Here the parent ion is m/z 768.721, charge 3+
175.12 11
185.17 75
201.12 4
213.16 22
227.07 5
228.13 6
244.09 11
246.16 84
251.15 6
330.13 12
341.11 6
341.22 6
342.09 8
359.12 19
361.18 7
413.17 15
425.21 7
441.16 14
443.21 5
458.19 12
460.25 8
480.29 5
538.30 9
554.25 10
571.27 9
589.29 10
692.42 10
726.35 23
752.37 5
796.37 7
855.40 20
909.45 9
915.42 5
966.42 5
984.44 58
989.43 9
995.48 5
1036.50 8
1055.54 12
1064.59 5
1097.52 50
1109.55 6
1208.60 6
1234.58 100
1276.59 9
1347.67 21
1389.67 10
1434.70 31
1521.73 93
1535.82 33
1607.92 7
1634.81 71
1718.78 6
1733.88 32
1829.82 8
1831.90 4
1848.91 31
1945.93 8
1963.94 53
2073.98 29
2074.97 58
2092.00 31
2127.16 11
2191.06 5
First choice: LVQDDVLSSIHIEEHEVDAR, probability 99%
Chemical formula: C98H158N28O36
Intensity explained: 82%
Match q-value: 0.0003
Protein's organism: Streptomyces rimosus
Order not fixed by the main ion series: none
Peak annotations: {"175.12": "y1", "185.17": "a2", "201.12": "LS internal", "213.16": "b2", "228.13": "VQ internal", "244.09": "QD internal", "246.16": "y2", "251.15": "IH internal", "330.13": "DDV internal", "341.22": "b3", "359.12": "QDD internal", "361.18": "y3", "425.21": "SSIH internal", "443.21": "DDVL internal", "458.19": "VQDD internal", "460.25": "y4", "554.25": "b5-NH3", "571.27": "b5", "589.29": "y5", "726.35": "y6", "752.37": "y13-H2O²⁺", "855.40": "y7", "966.42": "y8-H2O", "984.44": "y8", "1097.52": "y9", "1234.58": "y10", "1347.67": "y11", "1434.70": "y12", "1521.73": "y13", "1634.81": "y14", "1733.88": "y15", "1831.90": "y16-NH3", "1848.91": "y16", "1945.93": "y17-H2O", "1963.94": "y17", "2073.98": "y18-H2O", "2074.97": "y18-NH3", "2092.00": "y18", "2191.06": "y19"}

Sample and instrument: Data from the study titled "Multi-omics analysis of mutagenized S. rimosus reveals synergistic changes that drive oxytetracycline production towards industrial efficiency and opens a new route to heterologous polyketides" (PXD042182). Sample origin: Streptomyces rimosus subsp. rimosus. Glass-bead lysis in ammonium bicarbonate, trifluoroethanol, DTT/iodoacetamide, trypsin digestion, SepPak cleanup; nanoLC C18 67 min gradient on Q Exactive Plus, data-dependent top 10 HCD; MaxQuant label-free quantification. Conditions of this sample: material: cells. Enzyme: trypsin. The software merged each recognised isotope cluster into one peak at charge 1.